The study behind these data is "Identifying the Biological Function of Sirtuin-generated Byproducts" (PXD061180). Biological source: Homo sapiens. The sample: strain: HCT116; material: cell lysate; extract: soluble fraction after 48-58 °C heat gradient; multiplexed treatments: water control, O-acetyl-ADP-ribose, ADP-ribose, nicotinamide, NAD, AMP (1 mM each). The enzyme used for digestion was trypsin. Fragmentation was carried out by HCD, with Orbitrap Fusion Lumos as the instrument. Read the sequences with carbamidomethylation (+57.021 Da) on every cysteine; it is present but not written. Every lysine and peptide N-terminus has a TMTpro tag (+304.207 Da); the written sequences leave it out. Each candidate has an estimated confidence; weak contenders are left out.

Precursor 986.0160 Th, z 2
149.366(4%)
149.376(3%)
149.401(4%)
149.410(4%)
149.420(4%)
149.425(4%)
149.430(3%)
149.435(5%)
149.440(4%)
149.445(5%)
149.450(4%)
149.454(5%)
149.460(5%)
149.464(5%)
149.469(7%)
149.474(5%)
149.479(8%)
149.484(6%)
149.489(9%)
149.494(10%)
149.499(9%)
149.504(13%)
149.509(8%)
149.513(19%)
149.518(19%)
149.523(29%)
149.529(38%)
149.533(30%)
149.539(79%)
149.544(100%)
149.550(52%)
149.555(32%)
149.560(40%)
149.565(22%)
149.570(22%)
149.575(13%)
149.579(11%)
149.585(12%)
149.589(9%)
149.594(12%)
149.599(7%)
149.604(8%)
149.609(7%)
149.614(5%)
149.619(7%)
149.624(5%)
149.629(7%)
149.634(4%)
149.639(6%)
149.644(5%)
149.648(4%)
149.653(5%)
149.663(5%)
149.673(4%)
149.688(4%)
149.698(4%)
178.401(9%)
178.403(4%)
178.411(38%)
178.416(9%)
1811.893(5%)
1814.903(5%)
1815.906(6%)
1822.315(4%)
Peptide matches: {"QQLESVSNGWTVYR": "60%"}
Fragment matches: no ion series assigned